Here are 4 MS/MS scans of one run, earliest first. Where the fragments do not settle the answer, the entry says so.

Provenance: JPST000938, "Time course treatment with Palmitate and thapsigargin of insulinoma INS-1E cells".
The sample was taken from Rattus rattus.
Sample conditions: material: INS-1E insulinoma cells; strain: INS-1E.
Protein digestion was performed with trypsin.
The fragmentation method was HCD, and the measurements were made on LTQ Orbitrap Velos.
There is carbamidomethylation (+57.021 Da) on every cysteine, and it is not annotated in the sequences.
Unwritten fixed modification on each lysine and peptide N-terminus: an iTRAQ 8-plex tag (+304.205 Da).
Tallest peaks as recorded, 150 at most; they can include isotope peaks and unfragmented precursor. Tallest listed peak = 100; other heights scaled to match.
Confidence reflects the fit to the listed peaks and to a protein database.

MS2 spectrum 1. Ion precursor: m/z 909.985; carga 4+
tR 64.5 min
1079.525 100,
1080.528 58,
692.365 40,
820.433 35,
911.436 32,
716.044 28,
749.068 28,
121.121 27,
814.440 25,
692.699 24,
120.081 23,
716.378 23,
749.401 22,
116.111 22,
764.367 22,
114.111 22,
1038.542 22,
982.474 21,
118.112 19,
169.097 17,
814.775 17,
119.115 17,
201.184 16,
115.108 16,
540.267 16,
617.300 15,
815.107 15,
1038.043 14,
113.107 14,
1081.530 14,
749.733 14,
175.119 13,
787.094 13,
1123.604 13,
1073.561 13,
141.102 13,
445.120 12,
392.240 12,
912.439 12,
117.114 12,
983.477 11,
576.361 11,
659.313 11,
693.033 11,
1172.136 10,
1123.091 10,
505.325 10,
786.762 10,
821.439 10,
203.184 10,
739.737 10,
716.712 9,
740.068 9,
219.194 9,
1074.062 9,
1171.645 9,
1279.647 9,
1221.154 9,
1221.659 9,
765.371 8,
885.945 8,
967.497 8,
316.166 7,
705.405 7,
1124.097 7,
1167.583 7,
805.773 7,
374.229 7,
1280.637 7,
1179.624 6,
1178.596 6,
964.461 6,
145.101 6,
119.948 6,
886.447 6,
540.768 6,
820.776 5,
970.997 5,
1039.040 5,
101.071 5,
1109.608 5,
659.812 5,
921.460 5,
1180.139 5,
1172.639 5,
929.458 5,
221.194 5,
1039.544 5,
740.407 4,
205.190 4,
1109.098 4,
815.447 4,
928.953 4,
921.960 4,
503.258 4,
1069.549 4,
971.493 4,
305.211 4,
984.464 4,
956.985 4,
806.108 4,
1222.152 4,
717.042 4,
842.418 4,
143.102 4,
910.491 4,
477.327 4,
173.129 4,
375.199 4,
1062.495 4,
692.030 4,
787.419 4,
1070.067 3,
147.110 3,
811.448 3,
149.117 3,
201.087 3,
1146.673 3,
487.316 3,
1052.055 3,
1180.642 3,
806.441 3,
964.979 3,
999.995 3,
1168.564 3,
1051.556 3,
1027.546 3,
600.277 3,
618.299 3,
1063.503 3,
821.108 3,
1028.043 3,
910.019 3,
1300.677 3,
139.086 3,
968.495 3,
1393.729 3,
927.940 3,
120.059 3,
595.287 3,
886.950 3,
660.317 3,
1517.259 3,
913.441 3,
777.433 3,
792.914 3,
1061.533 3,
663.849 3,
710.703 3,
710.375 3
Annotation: y_1 +R 175.119; y_3 +AE 375.199; y_4 +Q 503.258; y_5 +N 617.300; y_6 +F 764.367; y_8 +AF 982.474; y_9 +P 1079.525; y_9++ 540.267; y_10 +V 1178.596; y_11 +T 1279.647; y_17+++ 749.068; y_18++ +P 1171.645; b_1 +S 392.240; b_2 +L 505.325; b_3 +A 576.361; b_4 +E 705.405; b_5 +D 820.433; b_6 +F 967.497; b_7 +A 1038.542; b_8 +E 1167.583; b_13++ 1038.043; b_14++ +A 1073.561; b_15++ +V 1123.091; b_16++ +I 1179.624; y_5-NH3 600.277; y_8-H2O 964.461; y_9-NH3 1062.495; b_2-H2O 487.316; b_17-H2O++ 1221.154; a_2 477.327; PA-CO internal 141.102; PA internal 169.097; AE internal 201.087; PAF internal 316.166; immonium Q 101.071; cleaved tag 305.211; tag reporter 113.107; tag reporter 114.111; tag reporter 115.108; tag reporter 116.111; tag reporter 117.114; tag reporter 118.112; tag reporter 119.115; tag reporter 121.121; y_9++ isotope 540.768; y_5 isotope 618.299; y_17+++ isotope 749.401; y_17+++ 2nd isotope 749.733; y_6 isotope 765.371; b_5 isotope 821.439; b_6 isotope 968.495; y_8 isotope 983.477; y_8 2nd isotope 984.464; b_7 isotope 1039.544; y_9-NH3 isotope 1063.503; b_14++ isotope 1074.062; y_9 isotope 1080.528; y_9 2nd isotope 1081.530; b_15++ isotope 1123.604; b_15++ 2nd isotope 1124.097; y_18++ isotope 1172.136; y_18++ 2nd isotope 1172.639; b_16++ isotope 1180.139; b_16++ 2nd isotope 1180.642; b_17-H2O++ isotope 1221.659; b_17-H2O++ 2nd isotope 1222.152; y_11 isotope 1280.637
Match: SLAEDFAEQPIKDAVITVPAFFNQAER plus a sodium ion in place of a proton (+21.982 Da), site not determined
Conf.: fairly high, 90%

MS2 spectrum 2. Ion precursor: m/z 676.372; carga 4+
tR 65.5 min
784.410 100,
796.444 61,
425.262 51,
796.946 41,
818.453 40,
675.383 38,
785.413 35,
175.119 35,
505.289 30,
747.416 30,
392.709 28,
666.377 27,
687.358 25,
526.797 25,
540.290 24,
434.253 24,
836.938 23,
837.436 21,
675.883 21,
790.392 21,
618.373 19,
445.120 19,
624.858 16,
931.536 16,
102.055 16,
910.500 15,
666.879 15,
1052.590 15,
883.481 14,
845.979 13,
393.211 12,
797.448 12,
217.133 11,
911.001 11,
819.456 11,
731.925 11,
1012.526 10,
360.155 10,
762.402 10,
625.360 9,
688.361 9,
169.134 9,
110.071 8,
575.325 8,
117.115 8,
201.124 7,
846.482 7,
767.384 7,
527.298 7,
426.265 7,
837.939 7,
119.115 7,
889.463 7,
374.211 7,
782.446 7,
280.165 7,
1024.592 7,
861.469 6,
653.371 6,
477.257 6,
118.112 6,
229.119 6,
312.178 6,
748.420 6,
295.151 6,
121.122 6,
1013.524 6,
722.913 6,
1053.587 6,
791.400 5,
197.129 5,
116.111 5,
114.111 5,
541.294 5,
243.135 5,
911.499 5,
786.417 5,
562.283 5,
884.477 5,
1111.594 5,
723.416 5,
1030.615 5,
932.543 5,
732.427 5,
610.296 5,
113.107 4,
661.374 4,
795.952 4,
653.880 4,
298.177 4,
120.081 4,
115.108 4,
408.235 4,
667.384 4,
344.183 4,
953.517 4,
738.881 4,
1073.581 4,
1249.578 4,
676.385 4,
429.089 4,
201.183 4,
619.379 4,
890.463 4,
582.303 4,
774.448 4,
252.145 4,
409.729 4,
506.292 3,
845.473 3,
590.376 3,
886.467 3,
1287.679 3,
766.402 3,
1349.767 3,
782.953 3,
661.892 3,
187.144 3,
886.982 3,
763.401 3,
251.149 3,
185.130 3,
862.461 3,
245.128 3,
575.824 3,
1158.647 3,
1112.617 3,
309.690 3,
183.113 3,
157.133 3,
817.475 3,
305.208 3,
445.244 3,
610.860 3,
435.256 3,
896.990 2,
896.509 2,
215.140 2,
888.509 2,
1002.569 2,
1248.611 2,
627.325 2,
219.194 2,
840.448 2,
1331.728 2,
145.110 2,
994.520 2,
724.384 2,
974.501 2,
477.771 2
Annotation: no ion series assigned
Match: unidentified

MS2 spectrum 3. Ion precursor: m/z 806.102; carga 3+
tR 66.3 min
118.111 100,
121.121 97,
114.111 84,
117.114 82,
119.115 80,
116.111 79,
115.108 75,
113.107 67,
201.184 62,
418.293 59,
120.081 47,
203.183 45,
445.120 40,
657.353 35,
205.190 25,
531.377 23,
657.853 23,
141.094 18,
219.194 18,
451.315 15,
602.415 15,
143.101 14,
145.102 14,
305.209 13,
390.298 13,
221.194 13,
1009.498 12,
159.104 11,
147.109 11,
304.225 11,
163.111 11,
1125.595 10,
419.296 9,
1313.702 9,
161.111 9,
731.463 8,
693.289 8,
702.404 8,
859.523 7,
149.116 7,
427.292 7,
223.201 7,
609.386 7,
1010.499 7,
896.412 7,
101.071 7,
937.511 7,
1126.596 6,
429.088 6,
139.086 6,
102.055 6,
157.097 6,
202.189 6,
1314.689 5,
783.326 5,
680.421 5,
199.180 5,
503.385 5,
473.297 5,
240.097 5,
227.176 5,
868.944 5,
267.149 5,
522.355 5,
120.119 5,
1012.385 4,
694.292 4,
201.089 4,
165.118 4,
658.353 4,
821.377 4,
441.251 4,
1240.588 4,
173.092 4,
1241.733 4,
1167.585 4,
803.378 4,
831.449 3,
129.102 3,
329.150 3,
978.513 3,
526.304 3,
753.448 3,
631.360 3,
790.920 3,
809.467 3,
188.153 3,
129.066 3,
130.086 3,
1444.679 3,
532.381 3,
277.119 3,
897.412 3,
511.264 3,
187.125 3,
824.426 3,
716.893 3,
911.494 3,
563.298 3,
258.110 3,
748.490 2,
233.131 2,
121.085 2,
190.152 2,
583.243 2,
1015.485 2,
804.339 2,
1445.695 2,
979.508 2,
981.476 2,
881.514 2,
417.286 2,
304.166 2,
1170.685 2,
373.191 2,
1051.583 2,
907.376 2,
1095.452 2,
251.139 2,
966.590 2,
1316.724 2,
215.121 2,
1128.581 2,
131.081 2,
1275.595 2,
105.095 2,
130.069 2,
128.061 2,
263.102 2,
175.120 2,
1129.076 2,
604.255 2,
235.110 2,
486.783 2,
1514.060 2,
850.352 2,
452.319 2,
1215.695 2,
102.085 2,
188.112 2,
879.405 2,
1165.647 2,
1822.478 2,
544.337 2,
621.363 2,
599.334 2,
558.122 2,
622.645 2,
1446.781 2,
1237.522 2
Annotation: y_1 +K 451.315; y_2 +A 522.355; y_3 +S 609.386; y_4 +A 680.421; y_5 +E[+21.9819] 831.449; y_6 +F 978.513; y_7 +F 1125.595; y_7++ 563.298; y_8 +D 1240.588; y_10 +GF 1444.679; b_1 +L 418.293; b_2 +L 531.377; b_3 +A 602.415; b_4 +E 731.463; b_5 +Q 859.523; a_1 390.298; a_2 503.385; AEQ internal 329.150; immonium Q 101.071; immonium E 102.055; cleaved tag 305.209; tag reporter 113.107; tag reporter 114.111; tag reporter 115.108; tag reporter 116.111; tag reporter 117.114; tag reporter 118.111; tag reporter 119.115; tag reporter 120.119; tag reporter 121.121; b_1 isotope 419.296; y_1 isotope 452.319; b_2 isotope 532.381; y_6 isotope 979.508; y_7 isotope 1126.596; y_10 isotope 1445.695
Match: LLAEQLGFDFFEASAK with a sodium ion in place of a proton (+21.982 Da) (unlocalised)
Conf.: fairly high, 90%

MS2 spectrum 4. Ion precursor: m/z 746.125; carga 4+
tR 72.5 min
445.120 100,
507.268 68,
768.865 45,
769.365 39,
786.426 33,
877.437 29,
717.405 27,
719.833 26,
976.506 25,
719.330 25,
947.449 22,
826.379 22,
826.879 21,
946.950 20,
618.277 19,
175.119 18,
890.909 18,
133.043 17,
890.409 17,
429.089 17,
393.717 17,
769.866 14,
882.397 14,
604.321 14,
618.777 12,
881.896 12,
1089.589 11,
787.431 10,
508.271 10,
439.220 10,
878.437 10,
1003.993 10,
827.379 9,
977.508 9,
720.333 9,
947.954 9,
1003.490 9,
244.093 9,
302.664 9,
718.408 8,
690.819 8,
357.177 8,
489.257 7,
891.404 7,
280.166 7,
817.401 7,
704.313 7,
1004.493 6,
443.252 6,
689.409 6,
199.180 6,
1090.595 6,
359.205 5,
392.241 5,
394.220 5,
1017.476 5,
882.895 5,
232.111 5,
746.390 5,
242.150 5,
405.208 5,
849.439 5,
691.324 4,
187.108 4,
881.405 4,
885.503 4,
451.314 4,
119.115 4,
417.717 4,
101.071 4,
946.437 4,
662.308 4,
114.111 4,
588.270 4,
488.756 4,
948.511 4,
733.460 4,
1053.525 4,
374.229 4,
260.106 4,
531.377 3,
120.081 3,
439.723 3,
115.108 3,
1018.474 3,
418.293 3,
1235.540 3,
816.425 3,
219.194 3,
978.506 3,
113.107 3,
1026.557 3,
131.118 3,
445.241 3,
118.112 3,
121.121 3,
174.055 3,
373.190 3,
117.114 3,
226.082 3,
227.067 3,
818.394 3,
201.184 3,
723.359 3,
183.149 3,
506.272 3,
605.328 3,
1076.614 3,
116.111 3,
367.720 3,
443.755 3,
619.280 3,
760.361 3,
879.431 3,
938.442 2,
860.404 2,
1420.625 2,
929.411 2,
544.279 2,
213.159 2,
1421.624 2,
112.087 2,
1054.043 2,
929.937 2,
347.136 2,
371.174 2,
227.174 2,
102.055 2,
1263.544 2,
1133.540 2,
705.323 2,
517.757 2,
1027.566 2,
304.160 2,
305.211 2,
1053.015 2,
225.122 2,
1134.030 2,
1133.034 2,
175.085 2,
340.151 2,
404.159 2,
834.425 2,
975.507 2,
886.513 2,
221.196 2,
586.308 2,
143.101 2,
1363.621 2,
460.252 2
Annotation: y_1 +R 175.119; y_2 +E 304.160; y_3 +T 405.208; y_6 +LCR 834.425; y_6++ 417.717; y_8++ +AE 517.757; y_10++ +AW[+31.9898] 662.308; y_11++ +G 690.819; y_12++ +G 719.330; y_13++ +V 768.865; y_14++ +D 826.379; y_15++ +Q 890.409; y_16++ +L 946.950; y_17++ +L 1003.490; y_18++ +V 1053.015; y_19++ +C 1133.034; b_1 +S 392.241; b_2 +D 507.268; b_3 +P 604.321; b_4 +L 717.405; b_5 +C 877.437; b_6 +V 976.506; b_7 +L 1089.589; y_4-NH3 544.279; y_5-NH3 704.313; y_6-NH3 817.401; y_7-NH3 946.437; y_8-NH3 1017.476; y_9-NH3 1235.540; y_9-NH3++ 618.277; y_12-NH3 1420.625; y_15-H2O++ 881.405; y_15-NH3++ 881.896; y_16-NH3++ 938.442; b_2-H2O 489.257; b_3-H2O 586.308; a_4 689.409; a_5 849.439; a_6 948.511; LL-CO internal 199.180; VL internal 213.159; LL internal 227.174; CV-CO internal 232.111; LQ internal 242.150; QD internal 244.093; CV internal 260.106; GAW[+31.9898] internal 347.136; LQD internal 357.177; PLC internal 371.174; LCV internal 373.190; GGAW[+31.9898] internal 404.159; immonium Q 101.071; immonium E 102.055; immonium R-NH3 112.087; immonium C(cam) 133.043; cleaved tag 305.211; tag reporter 113.107; tag reporter 114.111; tag reporter 115.108; tag reporter 116.111; tag reporter 117.114; tag reporter 118.112; tag reporter 119.115; tag reporter 121.121; b_2 isotope 508.271; b_3 isotope 605.328; y_9-NH3++ isotope 618.777; y_9-NH3++ 2nd isotope 619.280; y_11++ isotope 691.324; y_5-NH3 isotope 705.323; b_4 isotope 718.408; y_12++ isotope 719.833; y_12++ 2nd isotope 720.333; y_13++ isotope 769.365; y_13++ 2nd isotope 769.866; y_6-NH3 isotope 818.394; y_14++ isotope 826.879; y_14++ 2nd isotope 827.379; b_5 isotope 878.437; b_5 2nd isotope 879.431; y_15-NH3++ isotope 882.397; y_15-NH3++ 2nd isotope 882.895; y_15++ isotope 890.909; y_15++ 2nd isotope 891.404; y_16++ isotope 947.449; y_16++ 2nd isotope 947.954; b_6 isotope 977.508; b_6 2nd isotope 978.506; y_17++ isotope 1003.993; y_17++ 2nd isotope 1004.493; y_8-NH3 isotope 1018.474; y_18++ isotope 1053.525; y_18++ 2nd isotope 1054.043; b_7 isotope 1090.595; y_19++ isotope 1133.540; y_19++ 2nd isotope 1134.030; y_12-NH3 isotope 1421.624
Match: SDPLCVLLQDVGGAW[+31.9898]AELCRTER
Conf.: fairly high, 90%